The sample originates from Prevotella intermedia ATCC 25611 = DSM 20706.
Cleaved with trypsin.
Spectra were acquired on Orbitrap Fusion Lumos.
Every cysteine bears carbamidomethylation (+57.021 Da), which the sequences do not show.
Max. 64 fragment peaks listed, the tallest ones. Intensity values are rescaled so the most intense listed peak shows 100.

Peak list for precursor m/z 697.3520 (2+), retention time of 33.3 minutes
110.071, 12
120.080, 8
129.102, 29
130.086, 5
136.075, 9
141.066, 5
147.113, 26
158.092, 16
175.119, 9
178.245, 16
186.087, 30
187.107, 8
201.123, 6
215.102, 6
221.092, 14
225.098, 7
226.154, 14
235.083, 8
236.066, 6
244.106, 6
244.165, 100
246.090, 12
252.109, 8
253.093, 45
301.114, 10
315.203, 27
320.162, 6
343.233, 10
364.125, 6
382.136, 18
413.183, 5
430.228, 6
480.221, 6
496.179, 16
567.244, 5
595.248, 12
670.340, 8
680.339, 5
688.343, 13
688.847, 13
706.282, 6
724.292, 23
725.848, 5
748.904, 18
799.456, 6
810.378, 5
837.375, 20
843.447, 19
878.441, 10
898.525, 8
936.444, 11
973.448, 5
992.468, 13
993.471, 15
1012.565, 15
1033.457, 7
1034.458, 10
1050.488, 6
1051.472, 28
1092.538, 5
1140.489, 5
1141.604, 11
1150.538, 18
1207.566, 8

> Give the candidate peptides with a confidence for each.
N[+0.9840]HENVELVDVPK
Est. probability: 99%

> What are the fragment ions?
110.071 immonium H; 129.102 y1-18; 130.086 y1-17; 147.113 y1; 187.107 int. VD-28; 215.102 int. VD; 225.098 a2; 226.154 y2-18; 235.083 b2-18; 236.066 b2-17; 244.165 y2; 253.093 b2; 343.233 y3; 364.125 b3-18; 382.136 b3; 480.221 int. HENV; 496.179 b4; 595.248 b5; 688.343 p-18^2; 688.847 p-18^2 13C; 706.282 b6-18; 724.292 b6; 799.456 y7; 837.375 b7; 898.525 y8; 936.444 b8; 1012.565 y9; 1033.457 b9-18; 1051.472 b9; 1141.604 y10; 1150.538 b10

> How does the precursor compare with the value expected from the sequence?
Taking 697.3515 as the calculated m/z, the error equals +0.7 ppm.

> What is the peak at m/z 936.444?
The ion at m/z 936.444 is b8, corresponding to the first 8 residues (NHENVELV), charge 1+.